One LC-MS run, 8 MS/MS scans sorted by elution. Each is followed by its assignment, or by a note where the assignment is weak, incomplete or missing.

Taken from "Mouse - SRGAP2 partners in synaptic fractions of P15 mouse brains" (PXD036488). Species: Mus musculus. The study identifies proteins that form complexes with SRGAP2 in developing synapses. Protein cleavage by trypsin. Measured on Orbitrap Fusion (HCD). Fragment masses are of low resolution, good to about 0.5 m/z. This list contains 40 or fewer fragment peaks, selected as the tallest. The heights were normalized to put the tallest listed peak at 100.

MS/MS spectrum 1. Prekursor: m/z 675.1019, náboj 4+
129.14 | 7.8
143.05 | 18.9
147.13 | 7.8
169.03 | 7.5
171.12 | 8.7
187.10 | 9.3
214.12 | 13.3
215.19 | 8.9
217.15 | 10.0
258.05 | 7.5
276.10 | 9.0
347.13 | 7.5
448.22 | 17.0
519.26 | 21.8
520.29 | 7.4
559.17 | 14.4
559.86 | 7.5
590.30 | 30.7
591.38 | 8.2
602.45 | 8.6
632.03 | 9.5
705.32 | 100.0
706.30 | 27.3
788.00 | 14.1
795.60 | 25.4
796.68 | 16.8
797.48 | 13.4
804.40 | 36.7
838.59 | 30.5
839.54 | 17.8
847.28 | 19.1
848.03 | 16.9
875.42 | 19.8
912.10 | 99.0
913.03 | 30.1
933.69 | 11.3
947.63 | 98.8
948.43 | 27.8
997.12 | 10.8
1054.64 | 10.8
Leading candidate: IGSGKFTLSGGNWN(+0.98)TVSETAKDLVSK 25% / IGSGKFTLSGGN(+0.98)WNTVSETAKDLVSK 25% / IGSGKFTLSGGNWNTVSETAKDLVSK at M+1 5%
Peak annotations (first sequence): y1 147.13, y15^2 847.28, y16^2 875.42, y18^2 947.63, y18^3 632.03, y20^2 1054.64, b2 171.12, b3 258.05, b6 590.30, b8 804.40, y1-H2O 129.14, y2-NH3 217.15, a2 143.05, b6 isotope 591.38

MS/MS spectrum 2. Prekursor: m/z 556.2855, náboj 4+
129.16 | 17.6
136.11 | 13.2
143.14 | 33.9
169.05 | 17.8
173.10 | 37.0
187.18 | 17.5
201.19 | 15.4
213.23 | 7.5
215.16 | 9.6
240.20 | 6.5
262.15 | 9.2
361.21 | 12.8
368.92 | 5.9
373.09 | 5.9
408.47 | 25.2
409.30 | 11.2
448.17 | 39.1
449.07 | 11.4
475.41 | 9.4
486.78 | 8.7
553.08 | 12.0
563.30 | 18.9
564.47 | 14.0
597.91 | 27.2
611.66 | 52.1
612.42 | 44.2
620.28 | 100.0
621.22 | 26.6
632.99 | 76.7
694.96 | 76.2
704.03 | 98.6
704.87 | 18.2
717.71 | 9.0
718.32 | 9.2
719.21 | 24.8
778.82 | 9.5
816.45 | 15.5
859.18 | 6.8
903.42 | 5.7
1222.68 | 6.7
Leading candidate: SIEDLHRGSNLPSPVGN(+0.98)SVSR 98%
Peak annotations: y2 262.15, y3 361.21, y4 448.17, y5 563.30, y6 620.28, y7 719.21, y8 816.45, y9 903.42, b2 201.19, b11 1222.68, b11^2 611.66, b13^2 704.03, b13-H2O^2 694.96, a2 173.10, y4 isotope 449.07, y6 isotope 621.22

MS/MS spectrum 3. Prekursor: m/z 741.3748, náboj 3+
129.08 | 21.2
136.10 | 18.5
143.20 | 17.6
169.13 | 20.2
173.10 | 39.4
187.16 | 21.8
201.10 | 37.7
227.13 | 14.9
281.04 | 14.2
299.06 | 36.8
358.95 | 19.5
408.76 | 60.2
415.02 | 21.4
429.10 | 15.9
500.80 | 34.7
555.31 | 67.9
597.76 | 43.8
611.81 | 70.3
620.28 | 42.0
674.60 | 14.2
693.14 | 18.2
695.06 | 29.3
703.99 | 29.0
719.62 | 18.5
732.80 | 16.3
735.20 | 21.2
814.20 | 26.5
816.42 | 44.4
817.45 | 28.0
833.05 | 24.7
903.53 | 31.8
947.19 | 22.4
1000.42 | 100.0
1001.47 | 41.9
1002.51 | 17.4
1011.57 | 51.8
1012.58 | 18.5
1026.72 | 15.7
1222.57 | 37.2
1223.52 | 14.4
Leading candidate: SIEDLHRGSNLPSPVGN(+0.98)SVSR 80%
Peak annotations: y6 620.28, y8 816.42, y8^2 408.76, y9 903.53, y10 1000.42, y10^2 500.80, y16^2 833.05, y18^2 947.19, y19^2 1011.57, b2 201.10, b10^2 555.31, b11 1222.57, b11^2 611.81, b13^2 703.99, b13-H2O^2 695.06, a2 173.10, y8 isotope 817.45, y10 isotope 1001.47, b11 isotope 1223.52

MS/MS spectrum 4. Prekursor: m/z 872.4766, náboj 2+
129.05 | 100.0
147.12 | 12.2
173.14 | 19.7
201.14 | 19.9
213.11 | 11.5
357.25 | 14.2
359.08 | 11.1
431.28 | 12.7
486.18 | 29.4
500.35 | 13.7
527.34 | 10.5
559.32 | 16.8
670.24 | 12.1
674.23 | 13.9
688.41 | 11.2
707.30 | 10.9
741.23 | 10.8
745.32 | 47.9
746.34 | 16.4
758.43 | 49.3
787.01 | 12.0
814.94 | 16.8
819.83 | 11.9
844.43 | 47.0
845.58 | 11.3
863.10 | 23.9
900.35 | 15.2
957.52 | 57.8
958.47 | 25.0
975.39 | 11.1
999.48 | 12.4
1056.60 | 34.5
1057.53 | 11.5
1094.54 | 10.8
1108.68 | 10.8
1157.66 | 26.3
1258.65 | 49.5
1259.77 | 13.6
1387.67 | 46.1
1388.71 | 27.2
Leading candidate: DIKETTVLVAQN(+0.98)GNIK 85% / DIKETTVLVAQ(+0.98)NGNIK 15%
These differ only in where the modification sits.
Peak annotations (first sequence): y1 147.12, y4 431.28, y6 674.23, y7 745.32, y8 844.43, y9 957.52, y10 1056.60, y11 1157.66, y12 1258.65, y13 1387.67, y14^2 758.43, y15^2 814.94, b3 357.25, b4 486.18, b6 688.41, b8 900.35, b9 999.48, b9^2 500.35, y1-H2O 129.05, b6-H2O 670.24, a2 201.14, a5 559.32, y7 isotope 746.34, y8 isotope 845.58, y9 isotope 958.47, y10 isotope 1057.53, y12 isotope 1259.77, y13 isotope 1388.71

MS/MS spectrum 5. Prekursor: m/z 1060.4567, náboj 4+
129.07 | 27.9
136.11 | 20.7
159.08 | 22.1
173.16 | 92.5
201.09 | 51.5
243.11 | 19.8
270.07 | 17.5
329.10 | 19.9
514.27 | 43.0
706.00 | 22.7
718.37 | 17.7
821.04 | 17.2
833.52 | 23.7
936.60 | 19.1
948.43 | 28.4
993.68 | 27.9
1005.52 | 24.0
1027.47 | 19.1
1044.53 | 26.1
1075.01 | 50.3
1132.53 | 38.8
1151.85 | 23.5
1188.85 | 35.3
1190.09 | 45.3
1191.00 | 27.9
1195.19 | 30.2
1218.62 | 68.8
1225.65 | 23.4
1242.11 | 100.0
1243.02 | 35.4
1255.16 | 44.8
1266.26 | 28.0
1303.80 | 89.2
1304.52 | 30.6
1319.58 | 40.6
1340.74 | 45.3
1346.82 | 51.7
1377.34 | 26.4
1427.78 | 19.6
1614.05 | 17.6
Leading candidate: SLQNAAAEVKGDAETDEEDDYDDDDDWYLDDATGKLTK at M+2 90%
Peak annotations: y7 718.37, y8 833.52, y9 948.43, y12^2 706.00, y14^2 821.04, y17^2 993.68, y18^2 1075.01, y19^2 1132.53, y20^2 1190.09, y30^3 1151.85, y32^3 1218.62, y35^3 1303.80, b2 201.09, b3 329.10, b5 514.27, y1-H2O 129.07, y10-NH3 1044.53, a2 173.16, imm(Y) 136.11, imm(W) 159.08

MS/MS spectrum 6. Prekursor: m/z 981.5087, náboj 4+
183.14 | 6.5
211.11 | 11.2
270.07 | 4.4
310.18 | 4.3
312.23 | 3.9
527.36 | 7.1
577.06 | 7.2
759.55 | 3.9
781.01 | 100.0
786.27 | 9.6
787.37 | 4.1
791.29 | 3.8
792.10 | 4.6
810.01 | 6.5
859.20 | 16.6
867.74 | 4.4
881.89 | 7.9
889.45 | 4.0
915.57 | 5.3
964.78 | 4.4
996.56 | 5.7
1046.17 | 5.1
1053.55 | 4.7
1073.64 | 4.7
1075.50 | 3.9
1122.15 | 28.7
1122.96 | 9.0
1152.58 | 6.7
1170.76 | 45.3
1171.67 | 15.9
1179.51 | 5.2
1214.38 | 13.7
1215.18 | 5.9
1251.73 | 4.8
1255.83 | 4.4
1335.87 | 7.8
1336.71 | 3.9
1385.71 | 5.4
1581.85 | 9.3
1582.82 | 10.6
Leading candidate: VSRSLDGAPIGVVDQSPPGEGSVPGPGVISYTTIQDGRR at M+2 85%
Peak annotations: y16^2 859.20, y21^2 1073.64, y22^2 1122.15, y23^2 1170.76, y23^3 781.01, y24^2 1214.38, y26^2 1335.87, y31^3 1046.17, b8 786.27, b10 996.56, b11^2 527.36, b12 1152.58, b12^2 577.06, b13 1251.73, b16 1581.85, y10-NH3 1179.51, b8 isotope 787.37, b16 isotope 1582.82

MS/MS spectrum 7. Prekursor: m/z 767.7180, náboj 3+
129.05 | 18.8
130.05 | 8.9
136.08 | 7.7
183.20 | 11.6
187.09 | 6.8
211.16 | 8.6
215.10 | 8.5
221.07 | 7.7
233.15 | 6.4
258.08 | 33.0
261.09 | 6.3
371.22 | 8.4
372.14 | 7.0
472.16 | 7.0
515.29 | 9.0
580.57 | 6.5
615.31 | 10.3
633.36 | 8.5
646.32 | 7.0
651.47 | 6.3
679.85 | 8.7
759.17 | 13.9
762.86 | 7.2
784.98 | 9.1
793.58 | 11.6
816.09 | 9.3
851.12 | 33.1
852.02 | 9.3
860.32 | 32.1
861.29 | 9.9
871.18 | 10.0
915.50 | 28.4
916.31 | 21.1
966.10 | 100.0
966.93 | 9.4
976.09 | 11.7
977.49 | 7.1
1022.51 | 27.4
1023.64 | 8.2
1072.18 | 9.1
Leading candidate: AGELTEDEVERVITIMQ(+0.98)NPR 70% / AGELTEDEVERVITIMQN(+0.98)PR 30%
These differ only in where the modification sits.
Peak annotations (first sequence): y4 515.29, y5 646.32, y6 759.17, y7 860.32, y11^2 679.85, y13^2 793.58, y14^2 851.12, y15^2 915.50, y16^2 966.10, y17^2 1022.51, b2 129.05, b3 258.08, b4 371.22, b5 472.16, b14-H2O^2 762.86, b11^2 or y10^2 615.31, y7 isotope 861.29

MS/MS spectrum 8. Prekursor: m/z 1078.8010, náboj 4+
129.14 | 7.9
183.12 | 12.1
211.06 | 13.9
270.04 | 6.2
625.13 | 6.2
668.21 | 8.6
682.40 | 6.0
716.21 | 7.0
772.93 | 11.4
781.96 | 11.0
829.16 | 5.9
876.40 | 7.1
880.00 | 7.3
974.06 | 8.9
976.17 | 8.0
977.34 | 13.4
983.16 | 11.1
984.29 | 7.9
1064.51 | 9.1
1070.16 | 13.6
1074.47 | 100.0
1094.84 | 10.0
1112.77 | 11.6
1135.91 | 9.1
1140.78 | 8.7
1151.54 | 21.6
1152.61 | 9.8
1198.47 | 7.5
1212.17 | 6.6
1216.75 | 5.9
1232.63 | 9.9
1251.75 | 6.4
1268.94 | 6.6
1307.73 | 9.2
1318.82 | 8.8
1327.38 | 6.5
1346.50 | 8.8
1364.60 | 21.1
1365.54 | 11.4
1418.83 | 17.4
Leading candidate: QSSGEKLMDGSEILSLLESARKPTEFIGGVSSTTQSWVQK at M+1 90%
Peak annotations: y7 876.40, y8 977.34, y9 1064.51, y10 1151.54, y12 1307.73, y13 1364.60, y24^2 1318.82, y26^2 1418.83, y31^3 1112.77, b12^2 625.13, b15^2 781.96, b27^3 983.16, y1-H2O 129.14, b15-H2O^2 772.93, b9 or y18^2 976.17, b38^3 or y13-H2O 1346.50, y10 isotope 1152.61, y13 isotope 1365.54